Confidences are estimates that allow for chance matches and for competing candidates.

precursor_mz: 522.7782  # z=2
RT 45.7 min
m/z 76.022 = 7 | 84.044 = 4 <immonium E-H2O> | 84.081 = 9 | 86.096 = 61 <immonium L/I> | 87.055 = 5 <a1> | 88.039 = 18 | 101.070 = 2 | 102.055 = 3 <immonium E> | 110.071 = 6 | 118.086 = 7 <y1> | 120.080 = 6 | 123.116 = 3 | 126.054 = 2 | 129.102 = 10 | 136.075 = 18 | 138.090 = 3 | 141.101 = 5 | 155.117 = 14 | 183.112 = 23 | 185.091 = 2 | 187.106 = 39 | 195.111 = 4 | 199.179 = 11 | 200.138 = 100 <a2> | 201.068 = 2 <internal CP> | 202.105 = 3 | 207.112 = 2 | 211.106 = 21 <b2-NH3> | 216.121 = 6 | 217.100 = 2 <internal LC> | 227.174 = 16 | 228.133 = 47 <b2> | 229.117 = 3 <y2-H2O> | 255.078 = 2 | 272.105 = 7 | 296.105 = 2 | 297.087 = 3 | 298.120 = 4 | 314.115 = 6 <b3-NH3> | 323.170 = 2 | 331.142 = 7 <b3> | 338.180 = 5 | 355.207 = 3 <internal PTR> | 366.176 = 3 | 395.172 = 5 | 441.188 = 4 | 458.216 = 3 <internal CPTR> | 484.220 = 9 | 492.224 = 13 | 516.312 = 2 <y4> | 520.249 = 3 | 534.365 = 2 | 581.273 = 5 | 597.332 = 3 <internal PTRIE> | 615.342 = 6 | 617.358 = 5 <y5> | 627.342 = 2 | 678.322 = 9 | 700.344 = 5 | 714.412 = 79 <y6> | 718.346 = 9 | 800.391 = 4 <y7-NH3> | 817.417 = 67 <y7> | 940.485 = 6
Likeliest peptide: NLCPTRIEV
Match confidence: almost certain, 99%
PTMs: none
Elemental formula: C44H77N13O14S
Bond coverage: 5 of 8
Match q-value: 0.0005
Protein: SPATS2-like protein (SPATS2L, Q9NUQ6)
Protein positions: 534-542
Protein's organism: Homo sapiens
Observed mass: 1043.542 Da
Order not fixed by the main ion series: N1-L2, R6-E8

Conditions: This sample is of Homo sapiens origin. Peptides analyzed as is, no protease digest. The mass spectrometer was Q Exactive.